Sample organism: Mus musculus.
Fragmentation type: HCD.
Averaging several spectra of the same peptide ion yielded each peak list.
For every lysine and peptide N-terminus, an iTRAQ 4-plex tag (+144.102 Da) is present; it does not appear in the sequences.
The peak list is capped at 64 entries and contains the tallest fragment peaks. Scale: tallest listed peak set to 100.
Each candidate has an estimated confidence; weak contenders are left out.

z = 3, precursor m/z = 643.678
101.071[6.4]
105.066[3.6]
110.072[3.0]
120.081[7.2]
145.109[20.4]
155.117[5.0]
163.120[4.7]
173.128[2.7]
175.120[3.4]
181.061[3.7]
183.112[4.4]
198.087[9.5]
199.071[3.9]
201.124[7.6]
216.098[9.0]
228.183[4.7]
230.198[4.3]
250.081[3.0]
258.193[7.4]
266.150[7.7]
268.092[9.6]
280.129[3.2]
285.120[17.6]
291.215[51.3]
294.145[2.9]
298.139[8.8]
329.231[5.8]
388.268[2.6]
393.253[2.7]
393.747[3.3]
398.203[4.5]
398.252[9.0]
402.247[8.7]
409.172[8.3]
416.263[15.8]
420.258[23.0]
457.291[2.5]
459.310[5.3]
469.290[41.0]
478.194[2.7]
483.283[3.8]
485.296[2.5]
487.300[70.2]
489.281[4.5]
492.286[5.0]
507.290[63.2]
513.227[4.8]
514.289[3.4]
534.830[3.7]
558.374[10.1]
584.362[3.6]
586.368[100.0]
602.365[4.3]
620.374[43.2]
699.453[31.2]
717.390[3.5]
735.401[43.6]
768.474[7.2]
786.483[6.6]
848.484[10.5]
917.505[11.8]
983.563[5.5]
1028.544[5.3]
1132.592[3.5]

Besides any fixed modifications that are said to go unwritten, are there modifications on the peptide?
Yes, specifically phosphorylation on S9.

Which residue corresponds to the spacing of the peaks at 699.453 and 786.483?
They sit 87.030 apart, and that matches serine (S) (residue mass 87.032).

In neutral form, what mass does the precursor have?
M = (m/z − 1.00728) × 3 = 1928.012 Da.

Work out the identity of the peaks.
291.215 -> y1 +K, 420.258 -> y2 +E, 507.290 -> y3 +S, 620.374 -> y4 +L, 735.401 -> y5 +D, 848.484 -> y6 +L, 258.193 -> b1 +L, 329.231 -> b2 +A, 416.263 -> b3 +S, 487.300 -> b4 +A, 586.368 -> b5 +V, 699.453 -> b6 +L, 786.483 -> b7 +S, 402.247 -> y2-H2O, 489.281 -> y3-H2O, 602.365 -> y4-H2O, 717.390 -> y5-H2O, 917.505 -> y7-H3PO4, 1132.592 -> y9-H3PO4, 398.252 -> b3-H2O, 469.290 -> b4-H2O, 768.474 -> b7-H2O, 983.563 -> b9-H3PO4, 230.198 -> a1, 388.268 -> a3, 459.310 -> a4, 558.374 -> a5, 173.128 -> internal-LS-CO, 183.112 -> internal-LS-H2O, 198.087 -> internal-SQ-H2O, 201.124 -> internal-LS, 216.098 -> internal-SQ, 101.071 -> Q immonium, 145.109 -> cleaved tag

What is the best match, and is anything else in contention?
LASAVLSQS(ph)LDLSEK
Match probability: 0.98
Runners-up: none found

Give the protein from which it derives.
Unconventional myosin-IXb (Myo9b, Q9QY06), residues 1294 to 1308.